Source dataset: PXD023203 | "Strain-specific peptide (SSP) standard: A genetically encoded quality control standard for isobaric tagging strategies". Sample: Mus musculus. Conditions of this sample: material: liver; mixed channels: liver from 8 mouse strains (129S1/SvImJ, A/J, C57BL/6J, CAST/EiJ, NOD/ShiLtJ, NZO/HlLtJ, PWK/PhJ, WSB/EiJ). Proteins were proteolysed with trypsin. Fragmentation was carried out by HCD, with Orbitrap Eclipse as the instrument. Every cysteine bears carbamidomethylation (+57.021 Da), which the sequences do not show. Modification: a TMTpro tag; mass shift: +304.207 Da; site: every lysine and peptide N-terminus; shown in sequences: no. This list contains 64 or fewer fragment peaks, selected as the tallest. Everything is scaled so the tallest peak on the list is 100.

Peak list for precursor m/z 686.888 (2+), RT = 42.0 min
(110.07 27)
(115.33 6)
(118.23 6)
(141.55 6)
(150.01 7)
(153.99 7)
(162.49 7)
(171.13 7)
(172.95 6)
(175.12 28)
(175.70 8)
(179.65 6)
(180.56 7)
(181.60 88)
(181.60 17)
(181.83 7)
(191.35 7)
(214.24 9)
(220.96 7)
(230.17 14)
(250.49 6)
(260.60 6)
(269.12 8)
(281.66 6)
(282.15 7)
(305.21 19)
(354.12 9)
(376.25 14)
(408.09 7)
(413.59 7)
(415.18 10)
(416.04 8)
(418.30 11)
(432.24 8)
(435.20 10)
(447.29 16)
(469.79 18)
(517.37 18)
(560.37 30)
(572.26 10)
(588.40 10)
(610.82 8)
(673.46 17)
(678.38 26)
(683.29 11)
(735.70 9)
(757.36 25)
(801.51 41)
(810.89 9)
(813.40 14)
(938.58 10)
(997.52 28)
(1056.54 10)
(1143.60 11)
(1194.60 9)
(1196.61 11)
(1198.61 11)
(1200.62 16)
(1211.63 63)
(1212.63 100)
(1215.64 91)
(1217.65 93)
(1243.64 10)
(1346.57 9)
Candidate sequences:
1. AALIQHMER, 0.99
PTMs: only the fixed ones | Calculated mass: 1371.7617 Da | Share of listed intensity explained: 28% | Bonds covered: 7 of 8 | From protein: Alanine--glyoxylate aminotransferase 2, mitochondrial (Agxt2, Q3UEG6) | Protein positions: 502-510 | Species: Mus musculus | Observed mass: 1371.761 Da | Residues whose order the peaks leave open: M7-E8
What each peak is: H immonium = 110.07 | y1 = 175.12 | tag ion = 305.21 | b1 = 376.25 | y3 = 435.20 | b2 = 447.29 | b6^2 = 469.79 | b3 = 560.37 | y4 = 572.26 | b4 = 673.46 | precursor-NH3^2 = 678.38 | y5-NH3 = 683.29 | b5 = 801.51 | y6 = 813.40 | b6 = 938.58 | y8 = 997.52